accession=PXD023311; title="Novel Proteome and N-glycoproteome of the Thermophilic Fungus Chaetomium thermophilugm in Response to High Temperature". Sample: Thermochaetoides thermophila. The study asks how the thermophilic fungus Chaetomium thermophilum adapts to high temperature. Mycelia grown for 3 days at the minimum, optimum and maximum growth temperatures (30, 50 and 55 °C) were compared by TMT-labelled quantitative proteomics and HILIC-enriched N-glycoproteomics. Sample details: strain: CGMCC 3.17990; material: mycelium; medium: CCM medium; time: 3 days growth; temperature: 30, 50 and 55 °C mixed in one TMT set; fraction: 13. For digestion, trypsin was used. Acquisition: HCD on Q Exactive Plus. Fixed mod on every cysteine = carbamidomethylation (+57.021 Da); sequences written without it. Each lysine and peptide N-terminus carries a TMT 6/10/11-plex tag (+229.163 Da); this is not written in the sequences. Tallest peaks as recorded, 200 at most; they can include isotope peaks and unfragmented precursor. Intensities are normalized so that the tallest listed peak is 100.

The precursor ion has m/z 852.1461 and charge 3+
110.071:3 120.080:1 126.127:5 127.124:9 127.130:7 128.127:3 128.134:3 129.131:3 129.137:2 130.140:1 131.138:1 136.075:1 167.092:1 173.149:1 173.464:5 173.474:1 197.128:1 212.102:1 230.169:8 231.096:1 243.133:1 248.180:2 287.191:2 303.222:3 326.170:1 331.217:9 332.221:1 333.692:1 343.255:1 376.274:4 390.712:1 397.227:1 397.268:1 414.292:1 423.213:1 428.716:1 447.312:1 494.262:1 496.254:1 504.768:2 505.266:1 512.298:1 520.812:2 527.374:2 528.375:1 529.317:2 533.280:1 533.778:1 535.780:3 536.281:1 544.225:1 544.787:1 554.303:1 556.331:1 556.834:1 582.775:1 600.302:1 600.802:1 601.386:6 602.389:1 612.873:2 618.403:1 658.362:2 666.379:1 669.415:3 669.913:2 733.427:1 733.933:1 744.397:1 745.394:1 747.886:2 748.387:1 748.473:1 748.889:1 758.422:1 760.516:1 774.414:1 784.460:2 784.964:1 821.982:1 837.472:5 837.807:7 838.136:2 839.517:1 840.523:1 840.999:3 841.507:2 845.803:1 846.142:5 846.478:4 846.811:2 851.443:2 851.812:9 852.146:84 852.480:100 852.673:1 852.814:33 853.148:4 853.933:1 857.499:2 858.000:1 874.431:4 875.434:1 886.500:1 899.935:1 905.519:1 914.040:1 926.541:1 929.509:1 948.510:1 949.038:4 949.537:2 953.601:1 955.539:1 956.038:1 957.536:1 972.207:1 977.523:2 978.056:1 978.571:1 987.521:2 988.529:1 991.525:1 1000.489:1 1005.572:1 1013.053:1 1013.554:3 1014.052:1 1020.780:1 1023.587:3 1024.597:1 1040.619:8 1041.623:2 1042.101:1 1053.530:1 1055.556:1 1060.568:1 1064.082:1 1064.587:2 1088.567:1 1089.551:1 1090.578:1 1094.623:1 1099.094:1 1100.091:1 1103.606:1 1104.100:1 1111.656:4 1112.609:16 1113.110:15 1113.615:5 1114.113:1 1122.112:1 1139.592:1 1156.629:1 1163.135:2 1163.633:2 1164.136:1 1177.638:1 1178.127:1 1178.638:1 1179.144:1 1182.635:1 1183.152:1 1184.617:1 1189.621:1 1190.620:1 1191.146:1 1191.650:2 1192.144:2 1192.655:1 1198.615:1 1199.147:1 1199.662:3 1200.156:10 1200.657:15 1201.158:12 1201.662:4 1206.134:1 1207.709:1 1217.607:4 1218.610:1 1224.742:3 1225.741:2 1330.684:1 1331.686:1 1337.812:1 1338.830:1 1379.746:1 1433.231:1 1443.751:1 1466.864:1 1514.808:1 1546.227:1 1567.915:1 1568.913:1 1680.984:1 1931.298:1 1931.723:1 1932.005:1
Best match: TPTESEITEILAPWRPQK
Confidence: 99%
Calculated mass: 2553.4208 Da; Precursor error: -1.7 ppm; Intensity explained: 71%; From protein: chitinase (CTHT_0017780, G0S2M6); Location: 1581-1598; Observed mass: 2553.416 Da; Order taken from the database: P13-R15, P16-Q17
Annotated peaks: 126.13 tag reporter | 127.12 tag reporter | 127.13 tag reporter | 128.13 tag reporter | 128.13 tag reporter | 129.13 tag reporter | 129.14 tag reporter | 130.14 tag reporter | 131.14 tag reporter | 230.17 intact tag | 231.10 int. TE | 243.13 int. EI | 303.22 a1 | 331.22 b1 | 332.22 b1 13C | 376.27 y1 | 512.30 y6-NH3 2+ | 520.81 y6 2+ | 529.32 b3 | 544.23 int. PTESE | 556.33 y7 2+ | 556.83 y7 2+ 13C | 601.39 y3 | 602.39 y3 13C | 612.87 y8 2+ | 658.36 b4 | 669.42 y9 2+ | 669.91 y9 2+ 13C | 784.46 y11 2+ | 784.96 y11 2+ 13C | 841.00 y12 2+ | 841.51 y12 2+ 13C | 846.14 p-H2O 3+ | 846.48 p-H2O 3+ 13C | 846.81 p-H2O 3+ 13C2 | 852.15 p 3+ | 852.48 p 3+ 13C | 852.81 p 3+ 13C2 | 853.15 p 3+ 13C3 | 874.43 b6 | 875.43 b6 13C | 905.52 y13 2+ | 926.54 y5-NH3 | 949.04 y14 2+ | 949.54 y14 2+ 13C | 977.52 b15 2+ | 987.52 b7 | 988.53 b7 13C | 1013.55 y15 2+ | 1014.05 y15 2+ 13C | 1023.59 y6-NH3 | 1024.60 y6-NH3 13C | 1040.62 y6 | 1041.62 y6 13C | 1060.57 a8 | 1064.08 y16 2+ | 1064.59 y16 2+ 13C | 1088.57 b8 | 1094.62 y7-NH3 | 1103.61 y17-H2O 2+ | 1104.10 y17-H2O 2+ 13C | 1111.66 y7 | 1112.61 y17 2+ | 1113.11 y17 2+ 13C | 1113.62 y17 2+ 13C2 | 1114.11 y17 2+ 13C3 | 1207.71 y8-NH3 | 1217.61 b9 | 1218.61 b9 13C | 1224.74 y8 | 1225.74 y8 13C | 1330.68 b10 | 1331.69 b10 13C | 1337.81 y9 | 1466.86 y10 | 1514.81 b12 | 1567.92 y11 | 1568.91 y11 13C | 1680.98 y12